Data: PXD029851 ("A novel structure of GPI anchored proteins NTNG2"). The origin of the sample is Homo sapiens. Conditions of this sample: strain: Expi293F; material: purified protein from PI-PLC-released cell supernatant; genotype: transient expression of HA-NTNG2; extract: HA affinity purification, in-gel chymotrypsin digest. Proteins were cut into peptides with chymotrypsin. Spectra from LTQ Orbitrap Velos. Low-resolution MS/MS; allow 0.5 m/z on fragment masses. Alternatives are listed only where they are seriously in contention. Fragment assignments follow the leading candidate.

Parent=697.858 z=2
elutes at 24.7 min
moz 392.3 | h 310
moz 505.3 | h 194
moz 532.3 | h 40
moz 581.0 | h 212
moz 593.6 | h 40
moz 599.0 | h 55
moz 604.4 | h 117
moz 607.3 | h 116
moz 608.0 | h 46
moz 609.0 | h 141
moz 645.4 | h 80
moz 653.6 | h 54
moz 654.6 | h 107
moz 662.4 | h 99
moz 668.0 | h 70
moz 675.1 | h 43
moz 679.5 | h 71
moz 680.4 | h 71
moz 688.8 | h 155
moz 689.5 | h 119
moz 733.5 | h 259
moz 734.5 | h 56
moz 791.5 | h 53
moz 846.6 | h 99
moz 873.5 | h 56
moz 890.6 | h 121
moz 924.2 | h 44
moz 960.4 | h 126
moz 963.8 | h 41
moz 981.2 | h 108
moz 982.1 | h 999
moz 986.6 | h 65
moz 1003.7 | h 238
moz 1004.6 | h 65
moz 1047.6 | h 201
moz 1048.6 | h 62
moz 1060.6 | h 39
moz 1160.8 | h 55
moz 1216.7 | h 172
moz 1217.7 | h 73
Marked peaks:
- y3+ +GRC(+57.02), 392.3
- y4+ +I, 505.3
- y5+ +V, 604.4
- y6+ +E, 733.5
- y7+ +I, 846.6
- y9+ +SN, 1047.6
- y10+ +I, 1160.8
- y10++, 581.0
- b6+, 662.4
- b7+ +E, 791.5
- b8+ +V, 890.6
- b9+ +I, 1003.7
- b10+ +G, 1060.6
- b11+ +R, 1216.7
- b11++, 609.0
- b5-NH3+, 532.3
- b6-NH3+, 645.4
- b8-NH3+, 873.5
- b9-NH3+, 986.6
- prec-H2O++, 688.8
- y6+ 13C, 734.5
- b9+ 13C, 1004.6
- y9+ 13C, 1048.6
- b11+ 13C, 1217.7
Candidates:
#1 YAISNIEVIGRC(+57.02) - 0.99
Molecular formula: C60H99N17O19S
Calculated mass: 1393.7024 Da
Bonds covered: 9 of 11
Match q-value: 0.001
Source protein: Netrin-G2 (NTNG2, Q96CW9)
Position in protein: 276-287
Termini: one end was not made by the enzyme